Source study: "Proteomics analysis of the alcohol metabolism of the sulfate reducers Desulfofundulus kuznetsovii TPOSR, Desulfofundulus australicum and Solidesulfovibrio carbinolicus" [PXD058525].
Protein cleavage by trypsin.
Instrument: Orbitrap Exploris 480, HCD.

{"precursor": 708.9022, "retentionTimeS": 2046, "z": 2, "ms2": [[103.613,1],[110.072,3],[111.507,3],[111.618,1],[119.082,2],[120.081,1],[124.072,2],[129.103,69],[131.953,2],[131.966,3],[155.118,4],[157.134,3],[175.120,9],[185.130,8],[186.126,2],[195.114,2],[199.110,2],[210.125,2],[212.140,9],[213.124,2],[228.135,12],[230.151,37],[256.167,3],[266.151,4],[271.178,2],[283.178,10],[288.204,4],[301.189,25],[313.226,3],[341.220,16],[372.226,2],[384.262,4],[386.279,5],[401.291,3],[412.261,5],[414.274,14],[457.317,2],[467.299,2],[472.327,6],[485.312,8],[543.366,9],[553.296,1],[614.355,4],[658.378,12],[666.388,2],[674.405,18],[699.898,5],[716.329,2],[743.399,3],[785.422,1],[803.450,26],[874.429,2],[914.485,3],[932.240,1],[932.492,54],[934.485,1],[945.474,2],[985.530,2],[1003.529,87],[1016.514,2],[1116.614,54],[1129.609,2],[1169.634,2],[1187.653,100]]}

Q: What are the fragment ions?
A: 175.120 [y_1 +R] | 288.204 [y_2 +L] | 401.291 [y_3 +I] | 472.327 [y_4 +A] | 543.366 [y_5 +A] | 674.405 [y_6 +M] | 803.450 [y_7 +E] | 932.492 [y_8 +E] | 1003.529 [y_9 +A] | 1116.614 [y_10 +L] | 1187.653 [y_11 +A] | 658.378 [y_12^2 +K] | 230.151 [b_2 +TK] | 301.189 [b_3 +A] | 414.274 [b_4 +L] | 485.312 [b_5 +A] | 614.355 [b_6 +E] | 743.399 [b_7 +E] | 945.474 [b_9 +MA] | 1016.514 [b_10 +A] | 271.178 [y_2-NH3] | 384.262 [y_3-NH3] | 914.485 [y_8-H2O] | 1169.634 [y_11-H2O] | 212.140 [b_2-H2O] | 213.124 [b_2-NH3] | 283.178 [b_3-H2O] | 467.299 [b_5-H2O] | 386.279 [a_4] | 457.317 [a_5] | 699.898 [precursor-H2O^2] | 157.134 [AL-CO internal] | 185.130 [AL internal] | 256.167 [ALA internal] | 313.226 [KAL internal]

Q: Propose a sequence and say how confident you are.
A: TKALAEEMAAILR
Reliability: very high, 99%
Competing matches: none close

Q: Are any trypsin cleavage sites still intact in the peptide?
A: n = 1; after K2.

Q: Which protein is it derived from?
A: Glutamate-1-semialdehyde 2,1-aminomutase (hemL, A0A4P6HX69, Solidesulfovibrio carbinolicus), residues 326 to 338.

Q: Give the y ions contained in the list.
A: y1, y2, y3, y4, y5, y6, y7, y8, y9, y10, y11 and y12.